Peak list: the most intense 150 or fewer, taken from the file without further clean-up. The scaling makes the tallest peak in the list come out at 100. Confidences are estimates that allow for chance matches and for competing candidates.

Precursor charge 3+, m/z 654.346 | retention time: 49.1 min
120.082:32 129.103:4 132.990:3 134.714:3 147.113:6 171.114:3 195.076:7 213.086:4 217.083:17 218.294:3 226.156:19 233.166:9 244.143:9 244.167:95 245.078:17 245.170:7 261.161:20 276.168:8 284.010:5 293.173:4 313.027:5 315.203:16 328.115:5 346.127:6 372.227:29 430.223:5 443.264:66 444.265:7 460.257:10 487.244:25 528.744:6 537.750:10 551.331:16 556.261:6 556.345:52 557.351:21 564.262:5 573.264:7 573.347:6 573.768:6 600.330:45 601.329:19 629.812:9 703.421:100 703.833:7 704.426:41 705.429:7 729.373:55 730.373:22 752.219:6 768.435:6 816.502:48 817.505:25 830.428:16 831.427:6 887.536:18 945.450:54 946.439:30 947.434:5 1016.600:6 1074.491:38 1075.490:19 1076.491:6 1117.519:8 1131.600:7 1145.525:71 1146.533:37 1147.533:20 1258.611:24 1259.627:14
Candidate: RSWGLETDEALFLAGAPK (0.99)
Calculated monoisotopic mass: 1960.0054 Da
Explained intensity: 88%
Protein: Cytosolic 5'-nucleotidase 1A (NT5C1A, Q9BXI3)
Position in protein: 297-314
Taxon: Homo sapiens
Identified fragments:
703.421 y7
244.167 y2
1145.525 b10
443.264 y5
729.373 b6
945.450 b8
556.345 y6
816.502 y8
600.330 b5
704.426 y7 13C
1074.491 b9
1146.533 b10 13C
120.082 immonium F
372.227 y4
487.244 b4
817.505 y8 13C
1258.611 b11
730.373 b6 13C
557.351 y6 13C
1147.533 b10 13C2
261.161 internal LF
226.156 y2-H2O
1075.490 b9 13C
601.329 b5 13C
887.536 y9
217.083 internal TD
245.078 internal DE
830.428 b7
315.203 y3
537.750 b9++
244.143 b2
233.166 internal LF-CO
629.812 b11++
573.264 b10++
245.170 y2 13C
705.429 y7 13C2
1131.600 y11
444.265 y5 13C
147.113 y1
831.427 b7 13C
573.768 b10++ 13C
528.744 b9-H2O++
346.127 internal ETD
1076.491 b9 13C2
430.223 b3
564.262 b10-H2O++
328.115 internal ETD-H2O
129.103 y1-H2O
171.114 internal GL

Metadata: The origin of the sample is Homo sapiens. Spectra were acquired by HCD fragmentation.